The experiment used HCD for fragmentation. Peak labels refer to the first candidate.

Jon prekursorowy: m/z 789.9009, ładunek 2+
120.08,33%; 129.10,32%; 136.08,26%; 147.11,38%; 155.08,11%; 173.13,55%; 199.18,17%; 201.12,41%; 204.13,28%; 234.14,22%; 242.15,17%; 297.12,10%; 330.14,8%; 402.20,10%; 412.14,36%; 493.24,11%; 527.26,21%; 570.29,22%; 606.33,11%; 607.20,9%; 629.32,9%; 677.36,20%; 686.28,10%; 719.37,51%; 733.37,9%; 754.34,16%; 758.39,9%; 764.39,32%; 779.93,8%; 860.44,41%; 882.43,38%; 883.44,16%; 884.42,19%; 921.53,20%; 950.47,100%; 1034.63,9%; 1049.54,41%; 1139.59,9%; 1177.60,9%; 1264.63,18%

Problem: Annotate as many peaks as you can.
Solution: 147.11 y1 +K, 234.14 y2 +S, 493.24 y4 +QM, 606.33 y5 +L, 677.36 y6 +A, 950.47 y8 +WS, 1049.54 y9 +V, 1177.60 y10 +Q, 1264.63 y11 +S, 201.12 b2 +SL, 402.20 b4 +NS, 629.32 b6 +QV, 129.10 y1-H2O, 884.42 b8-H2O, 173.13 a2, 242.15 internal-LQ, 330.14 internal-NSQ

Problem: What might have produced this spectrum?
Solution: SLNSQVWSALQMSK
Est. probability: 0.99
Competing matches: n/a

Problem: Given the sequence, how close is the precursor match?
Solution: 0.0 ppm, based on a calculated m/z of 789.9009.

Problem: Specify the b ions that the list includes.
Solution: b2, b4 and b6.